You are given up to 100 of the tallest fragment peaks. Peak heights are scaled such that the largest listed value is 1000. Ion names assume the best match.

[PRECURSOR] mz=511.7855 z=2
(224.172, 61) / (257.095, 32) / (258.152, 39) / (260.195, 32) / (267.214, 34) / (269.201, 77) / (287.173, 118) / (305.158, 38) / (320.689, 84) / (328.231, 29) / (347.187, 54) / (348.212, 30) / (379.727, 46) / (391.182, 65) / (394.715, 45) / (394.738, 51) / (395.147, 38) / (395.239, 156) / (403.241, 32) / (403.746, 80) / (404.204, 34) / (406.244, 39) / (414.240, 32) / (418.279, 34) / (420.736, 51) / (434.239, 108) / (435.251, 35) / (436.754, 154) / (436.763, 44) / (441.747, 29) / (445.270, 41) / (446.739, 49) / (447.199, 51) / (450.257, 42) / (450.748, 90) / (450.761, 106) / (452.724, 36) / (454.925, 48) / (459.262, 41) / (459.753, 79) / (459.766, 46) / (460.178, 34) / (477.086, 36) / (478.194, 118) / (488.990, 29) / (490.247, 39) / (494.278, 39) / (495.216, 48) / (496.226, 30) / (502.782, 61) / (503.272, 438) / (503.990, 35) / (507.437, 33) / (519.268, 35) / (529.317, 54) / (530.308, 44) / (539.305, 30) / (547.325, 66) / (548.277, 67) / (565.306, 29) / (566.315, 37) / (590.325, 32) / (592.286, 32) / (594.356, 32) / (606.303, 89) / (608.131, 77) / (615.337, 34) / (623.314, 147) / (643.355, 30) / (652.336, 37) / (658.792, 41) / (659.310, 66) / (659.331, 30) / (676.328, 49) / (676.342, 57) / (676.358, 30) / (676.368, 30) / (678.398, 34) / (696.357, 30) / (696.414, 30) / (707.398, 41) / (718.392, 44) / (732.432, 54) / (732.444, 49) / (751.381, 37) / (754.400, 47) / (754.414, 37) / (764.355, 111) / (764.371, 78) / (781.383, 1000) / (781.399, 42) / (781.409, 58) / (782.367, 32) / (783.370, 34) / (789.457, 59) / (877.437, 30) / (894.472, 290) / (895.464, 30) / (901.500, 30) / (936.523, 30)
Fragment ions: 495.216 -> y(5); 623.314 -> y(6); 781.383 -> y(8); 894.472 -> y(9); 732.444 -> b(7); 789.457 -> b(8); 395.239 -> b(8)²⁺; 459.262 -> b(9)²⁺; 478.194 -> y(5)-NH3; 676.342 -> y(7)-H2O; 764.355 -> y(8)-NH3; 877.437 -> y(9)-NH3; 224.172 -> b(2)-H2O; 450.257 -> b(9)-H2O²⁺; 450.748 -> b(9)-NH3²⁺; 502.782 -> prec-H2O²⁺; 503.272 -> prec-NH3²⁺; 287.173 -> internal-SAK; 434.239 -> internal-SAKF; 459.766 -> b(9)²⁺ M+1
Candidate: KLSAKFGGQS
Estimated confidence: very strong, 99%
Calculated monoisotopic mass: 1021.5556 Da | Explained intensity: 46% | Bonds covered: 7 of 9 | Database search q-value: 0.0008 | From protein: Hsc70-interacting protein (St13, Q99L47) | Position in protein: 362-371 | Taxon: Mus musculus | Measured neutral mass: 1021.556 Da | Order not fixed by the main ion series: S3-A4, F6-G7

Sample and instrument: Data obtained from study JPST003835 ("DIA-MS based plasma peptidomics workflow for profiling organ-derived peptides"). Organism(s): Mus musculus. Sample conditions: material: pancreas; extract: endogenous peptide extract. Data were acquired on peptides that had not been treated with a protease. Which instrument? timsTOF HT.